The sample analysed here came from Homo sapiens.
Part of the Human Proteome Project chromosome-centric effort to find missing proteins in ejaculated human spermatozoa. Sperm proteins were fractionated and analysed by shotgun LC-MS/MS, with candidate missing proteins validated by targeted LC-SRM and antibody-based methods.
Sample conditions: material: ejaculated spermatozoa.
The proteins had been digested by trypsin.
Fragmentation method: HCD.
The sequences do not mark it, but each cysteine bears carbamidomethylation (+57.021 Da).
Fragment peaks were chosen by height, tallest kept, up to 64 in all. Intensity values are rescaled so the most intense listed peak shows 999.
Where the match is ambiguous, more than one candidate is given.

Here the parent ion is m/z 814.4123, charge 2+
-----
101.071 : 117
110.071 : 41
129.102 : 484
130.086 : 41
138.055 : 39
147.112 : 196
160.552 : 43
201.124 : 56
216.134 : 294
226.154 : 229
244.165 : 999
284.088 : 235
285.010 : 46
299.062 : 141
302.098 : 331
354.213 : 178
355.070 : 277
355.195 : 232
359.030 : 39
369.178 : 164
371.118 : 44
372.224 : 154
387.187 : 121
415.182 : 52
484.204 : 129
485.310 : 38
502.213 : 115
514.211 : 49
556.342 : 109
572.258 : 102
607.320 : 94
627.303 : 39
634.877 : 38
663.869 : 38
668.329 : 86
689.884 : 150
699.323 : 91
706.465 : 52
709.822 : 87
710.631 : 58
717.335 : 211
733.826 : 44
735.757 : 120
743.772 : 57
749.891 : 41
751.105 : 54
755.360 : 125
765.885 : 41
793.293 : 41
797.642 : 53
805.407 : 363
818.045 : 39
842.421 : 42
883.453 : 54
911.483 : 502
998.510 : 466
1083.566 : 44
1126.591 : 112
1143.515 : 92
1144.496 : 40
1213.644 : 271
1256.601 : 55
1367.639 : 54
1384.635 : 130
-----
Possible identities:
* EGDISKSPEEAIQPK | confident, 99%
Chemical formula: C69H114N18O27
Intensity explained: 77%
Protein: Thioredoxin domain-containing protein 2 (TXNDC2, Q86VQ3)
Location: 281-295
Taxon: Homo sapiens
Measured neutral mass: 1626.810 Da
Peak identities:
147.112: y1
244.165: y2
372.224: y3
485.310: y4
556.342: y5
911.483: y8
998.510: y9
1126.591: y10
1213.644: y11
607.320: y11²⁺
663.869: y12²⁺
749.891: y14²⁺
302.098: b3
415.182: b4
502.213: b5
717.335: b7
1143.515: b11
572.258: b11²⁺
1256.601: b12
1384.635: b13
129.102: y1-H2O
130.086: y1-NH3
226.154: y2-H2O
354.213: y3-H2O
355.195: y3-NH3
284.088: b3-H2O
484.204: b5-H2O
699.323: b7-H2O
1367.639: b13-NH3
387.187: a4
805.407: p-H2O²⁺
201.124: IS internal
216.134: SK internal
668.329: PEEAIQ internal
101.071: imm. Q